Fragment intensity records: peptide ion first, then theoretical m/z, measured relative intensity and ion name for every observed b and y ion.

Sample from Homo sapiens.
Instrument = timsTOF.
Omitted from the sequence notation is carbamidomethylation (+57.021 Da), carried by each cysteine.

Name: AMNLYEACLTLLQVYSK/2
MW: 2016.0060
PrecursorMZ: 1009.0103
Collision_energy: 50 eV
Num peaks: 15
317.128 73 b3
397.208 69 y3
430.212 34 b4
496.277 60 y4
624.335 36 y5
722.318 8 b6
737.419 100 y6
793.355 47 b7
850.503 32 y7
951.551 23 y8
1064.635 25 y9
1224.666 41 y10
1295.703 26 y11
1424.745 24 y12
1587.809 25 y13

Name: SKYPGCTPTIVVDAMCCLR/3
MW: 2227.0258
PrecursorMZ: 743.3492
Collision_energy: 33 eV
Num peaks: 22
288.203 78 y2
448.234 54 y3
463.188 78 y7++
496.729 53 b9++
553.271 29 b10++
562.256 34 y9++
602.805 66 b11++
608.264 36 y4
652.339 95 b12++
709.853 100 b13++
739.305 37 y5
745.371 50 b14++
794.350 34 b7
810.342 56 y6
876.899 32 y15++
925.369 62 y7
925.425 35 y16++
992.451 28 b9
1024.437 42 y8
1027.464 38 b18++
1105.535 30 b10
1204.603 35 b11

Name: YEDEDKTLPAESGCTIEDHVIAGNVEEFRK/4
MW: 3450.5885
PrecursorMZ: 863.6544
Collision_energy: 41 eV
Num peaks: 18
293.113 60 b2
546.248 100 b9++
579.325 40 y4
652.210 56 b5
708.367 49 y5
718.315 18 b13++
757.392 42 y13++
821.913 80 y14++
878.455 40 y15++
881.352 54 b7
928.979 58 y16++
978.500 42 y8
994.436 50 b8
1037.505 48 y18++
1081.021 73 y19++
1145.494 10 b20++
1181.061 53 y21++
1291.569 42 b11

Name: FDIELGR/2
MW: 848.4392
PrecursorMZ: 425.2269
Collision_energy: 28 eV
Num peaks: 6
263.103 31 b2
345.224 100 y3
376.187 19 b3
474.267 95 y4
587.351 61 y5
702.378 91 y6